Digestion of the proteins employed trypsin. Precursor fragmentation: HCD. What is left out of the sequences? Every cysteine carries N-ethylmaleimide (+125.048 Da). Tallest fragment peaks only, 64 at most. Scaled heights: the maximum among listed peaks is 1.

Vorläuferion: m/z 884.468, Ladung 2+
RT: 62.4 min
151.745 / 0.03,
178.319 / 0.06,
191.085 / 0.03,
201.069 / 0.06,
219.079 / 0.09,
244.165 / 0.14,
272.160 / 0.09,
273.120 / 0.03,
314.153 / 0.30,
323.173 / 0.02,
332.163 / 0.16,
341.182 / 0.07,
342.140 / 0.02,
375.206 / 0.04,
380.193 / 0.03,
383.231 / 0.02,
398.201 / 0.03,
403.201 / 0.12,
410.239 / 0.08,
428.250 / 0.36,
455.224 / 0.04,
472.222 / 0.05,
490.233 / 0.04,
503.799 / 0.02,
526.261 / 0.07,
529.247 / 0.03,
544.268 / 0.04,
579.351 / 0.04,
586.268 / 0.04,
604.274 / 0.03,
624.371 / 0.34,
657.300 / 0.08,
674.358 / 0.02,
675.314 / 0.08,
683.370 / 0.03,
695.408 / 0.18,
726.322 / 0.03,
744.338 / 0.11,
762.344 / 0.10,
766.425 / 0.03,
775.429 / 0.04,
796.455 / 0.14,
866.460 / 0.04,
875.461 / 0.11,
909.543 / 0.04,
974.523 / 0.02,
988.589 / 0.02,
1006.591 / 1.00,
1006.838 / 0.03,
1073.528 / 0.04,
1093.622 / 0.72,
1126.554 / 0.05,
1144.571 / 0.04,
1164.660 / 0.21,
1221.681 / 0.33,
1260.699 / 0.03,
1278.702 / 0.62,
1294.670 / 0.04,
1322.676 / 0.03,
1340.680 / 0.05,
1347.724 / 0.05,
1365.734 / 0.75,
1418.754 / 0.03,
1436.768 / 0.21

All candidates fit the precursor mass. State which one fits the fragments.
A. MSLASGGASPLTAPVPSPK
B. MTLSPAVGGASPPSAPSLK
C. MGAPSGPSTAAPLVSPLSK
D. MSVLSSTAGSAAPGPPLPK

A, i.e. MSLASGGASPLTAPVPSPK. Matches (b and y ions) = 26 for A, 1 for B, 0 for C and 3 for D.

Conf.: firm
Interpreted peaks: y10 (1006.591), y15 (1365.734), y11 (1093.622), y14 (1278.702), y4 (428.250), y6 (624.371), y13 (1221.681), b3-H2O (314.153), y12 (1164.660), y16 (1436.768), y7 (695.408), b3 (332.163), y8 (796.455), y2 (244.165), b4 (403.201), b9-H2O (744.338), prec-H2O++ (875.461), b9 (762.344), internal SLA (272.160), b2 (219.079), y4-H2O (410.239), b8 (675.314), b8-H2O (657.300), b2-H2O (201.069), y15-H2O (1347.724), b5-H2O (472.222), b15 (1340.680), b13-H2O (1126.554), a4 (375.206), b5 (490.233), y9 (909.543), y17++ (775.429), b7-H2O (586.268), b13 (1144.571), internal PLTAPV (579.351), b12 (1073.528), b7 (604.274), b15-H2O (1322.676), b6-H2O (529.247), y14-H2O (1260.699), internal ASGG (273.120), a2 (191.085), y15++ (683.370), y17-H2O++ (766.425), y16-H2O (1418.754), y10++ (503.799), y10-H2O (988.589), internal PLTA (383.231)